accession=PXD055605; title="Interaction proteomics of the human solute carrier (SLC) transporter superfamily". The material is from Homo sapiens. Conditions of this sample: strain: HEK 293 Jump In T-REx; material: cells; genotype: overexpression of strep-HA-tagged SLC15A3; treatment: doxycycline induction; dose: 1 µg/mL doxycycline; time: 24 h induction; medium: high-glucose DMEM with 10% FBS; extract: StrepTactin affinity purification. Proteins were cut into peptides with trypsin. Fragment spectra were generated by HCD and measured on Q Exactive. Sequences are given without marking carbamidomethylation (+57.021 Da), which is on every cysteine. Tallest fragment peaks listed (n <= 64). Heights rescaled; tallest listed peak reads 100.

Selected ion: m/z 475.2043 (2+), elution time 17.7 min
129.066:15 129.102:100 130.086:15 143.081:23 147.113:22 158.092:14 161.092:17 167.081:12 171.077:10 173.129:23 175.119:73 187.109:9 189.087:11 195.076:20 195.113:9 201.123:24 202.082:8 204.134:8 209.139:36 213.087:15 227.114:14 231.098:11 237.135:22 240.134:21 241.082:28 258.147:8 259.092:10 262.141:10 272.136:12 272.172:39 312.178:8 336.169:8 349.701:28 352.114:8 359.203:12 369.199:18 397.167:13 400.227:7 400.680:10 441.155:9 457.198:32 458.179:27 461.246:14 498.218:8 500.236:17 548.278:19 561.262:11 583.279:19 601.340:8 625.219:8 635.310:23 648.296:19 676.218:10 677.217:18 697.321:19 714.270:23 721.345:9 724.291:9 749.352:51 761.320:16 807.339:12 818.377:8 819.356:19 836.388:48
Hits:
1. STNM[Oxidation]MGHR (strong, 95%)
Modified residues: oxidation on M4; Elemental formula: C35H60N14O13S2; Theoretical neutral mass: 948.3906 Da; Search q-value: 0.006; Stretches of unproven order: S1-T2, N3-M4
Peak assignments: y1 (175.119) | y5-64 (583.279) | y6-64 (697.321) | y3 (369.199) | y4 (500.236) | a2 (161.092) | y6 (761.320) | y1-17 (158.092) | b2 (189.087) | b2-18 (171.077) | y2 (312.178)